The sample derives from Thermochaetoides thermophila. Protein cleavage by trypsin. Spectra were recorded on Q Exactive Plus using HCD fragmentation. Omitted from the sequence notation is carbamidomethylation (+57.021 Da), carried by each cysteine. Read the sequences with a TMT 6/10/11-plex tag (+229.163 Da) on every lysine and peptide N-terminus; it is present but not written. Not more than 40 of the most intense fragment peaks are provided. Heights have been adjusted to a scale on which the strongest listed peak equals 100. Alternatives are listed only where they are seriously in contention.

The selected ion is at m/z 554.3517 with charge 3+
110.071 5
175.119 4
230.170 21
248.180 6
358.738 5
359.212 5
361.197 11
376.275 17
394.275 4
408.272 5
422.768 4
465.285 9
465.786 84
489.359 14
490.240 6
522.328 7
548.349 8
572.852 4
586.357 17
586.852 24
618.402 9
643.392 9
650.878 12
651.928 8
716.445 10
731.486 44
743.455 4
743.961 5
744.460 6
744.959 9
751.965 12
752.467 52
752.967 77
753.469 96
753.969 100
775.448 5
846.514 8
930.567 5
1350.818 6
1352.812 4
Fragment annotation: [(230.170, "cleaved tag"), (358.738, "b2++"), (359.212, "b1"), (376.275, "y1"), (408.272, "b3++"), (465.786, "b4++"), (489.359, "y2"), (522.328, "b5++"), (548.349, "prec-H2O+++"), (586.852, "b6++"), (618.402, "y3"), (643.392, "b7++"), (651.928, "y7++"), (731.486, "y4"), (846.514, "y5"), (930.567, "b4")]
Leading candidate: EKVDLELK
Conf.: 0.99
Modifications: only the fixed ones; Molecular formula: C67[13C]12H136N13[15N]3O21; Calculated mass: 1660.0380 Da; Error: -2.8 ppm; Backbone bonds with an ion: 7 of 7; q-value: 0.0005; Source protein: ATP synthase subunit d, mitochondrial (CTHT_0014470, G0S1Q8); Species: Chaetomium thermophilum; Order taken from the database: none